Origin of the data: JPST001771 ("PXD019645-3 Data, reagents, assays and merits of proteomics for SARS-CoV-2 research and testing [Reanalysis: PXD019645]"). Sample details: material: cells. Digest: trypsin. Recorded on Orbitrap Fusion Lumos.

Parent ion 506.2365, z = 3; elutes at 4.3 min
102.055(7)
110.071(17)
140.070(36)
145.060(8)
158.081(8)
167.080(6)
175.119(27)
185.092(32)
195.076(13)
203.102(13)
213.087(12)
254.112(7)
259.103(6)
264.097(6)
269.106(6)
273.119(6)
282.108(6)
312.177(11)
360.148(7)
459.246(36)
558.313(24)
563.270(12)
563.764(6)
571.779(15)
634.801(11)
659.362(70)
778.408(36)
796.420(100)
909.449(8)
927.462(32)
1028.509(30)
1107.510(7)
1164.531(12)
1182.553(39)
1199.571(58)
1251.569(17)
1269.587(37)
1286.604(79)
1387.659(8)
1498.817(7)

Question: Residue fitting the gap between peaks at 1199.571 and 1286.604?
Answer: The observed gap, 87.033, agrees with the residue mass of serine (S), 87.032.

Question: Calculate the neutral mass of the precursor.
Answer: Taking the proton mass 1.00728 off the m/z and then multiplying by 3 gives 1515.688 Da.

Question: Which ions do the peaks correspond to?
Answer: 102.06 (a1); 110.07 (immonium H); 145.06 (int(SG)); 175.12 (y1); 203.10 (a2); 213.09 (b2-H2O); 259.10 (int(SGN)); 269.11 (int(MH)); 273.12 (int(GNT)); 312.18 (y2); 459.25 (y3); 558.31 (y4); 563.27 (y9-NH3 2+); 571.78 (y9 2+); 634.80 (y11-H2O 2+); 659.36 (y5); 778.41 (y6-H2O); 796.42 (y6); 909.45 (y7-H2O); 927.46 (y7); 1028.51 (y8); 1182.55 (y10-NH3); 1199.57 (y10); 1269.59 (y11-NH3); 1286.60 (y11); 1387.66 (y12)

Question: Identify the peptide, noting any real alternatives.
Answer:
#1 ETSGNTMHTVFHR (confidence 0.99)

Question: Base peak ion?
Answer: At m/z 796.420 the ion is y6, which denotes the last 6 residues (HTVFHR), charge 1+.

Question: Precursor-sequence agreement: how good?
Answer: Expected m/z 506.2369; deviation -0.8 ppm.